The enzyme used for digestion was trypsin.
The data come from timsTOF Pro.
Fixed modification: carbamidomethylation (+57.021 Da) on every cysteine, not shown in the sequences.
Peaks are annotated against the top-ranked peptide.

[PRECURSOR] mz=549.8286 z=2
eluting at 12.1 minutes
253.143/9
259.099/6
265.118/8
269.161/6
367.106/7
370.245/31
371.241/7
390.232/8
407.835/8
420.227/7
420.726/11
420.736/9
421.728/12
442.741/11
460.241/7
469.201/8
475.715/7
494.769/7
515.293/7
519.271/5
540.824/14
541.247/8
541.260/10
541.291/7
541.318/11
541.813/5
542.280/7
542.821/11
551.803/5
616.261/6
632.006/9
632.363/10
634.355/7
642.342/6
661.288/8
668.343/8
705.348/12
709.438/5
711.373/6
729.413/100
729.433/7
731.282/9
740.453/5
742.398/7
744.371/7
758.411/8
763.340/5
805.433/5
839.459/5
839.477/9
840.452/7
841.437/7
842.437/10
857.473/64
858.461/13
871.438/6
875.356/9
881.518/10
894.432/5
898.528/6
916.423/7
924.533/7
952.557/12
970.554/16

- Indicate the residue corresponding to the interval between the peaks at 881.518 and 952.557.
  The distance between the peaks is 71.039, which fits the residue mass of alanine (A), 71.037.

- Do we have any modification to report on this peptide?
  Yes. Mods: deamidation on Q6.

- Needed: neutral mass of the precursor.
  From (m/z − 1.00728) × 2 we get 1097.643 Da.

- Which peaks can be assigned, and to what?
  y4+ (390.232), y5+ (519.271), y6+ (632.363), y7+ (729.413), y8+ (857.473), y9+ (970.554), b3+ (370.245), b6+ (709.438), b8+ (881.518), b9+ (952.557), y8-H2O+ (839.459), y8-NH3+ (840.452), y8-H2O++ (420.227), y8-NH3++ (420.726), precursor-H2O++ (540.824), precursor-NH3++ (541.318)

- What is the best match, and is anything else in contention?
    KLQPIQ(+0.98)TAAK, 0.98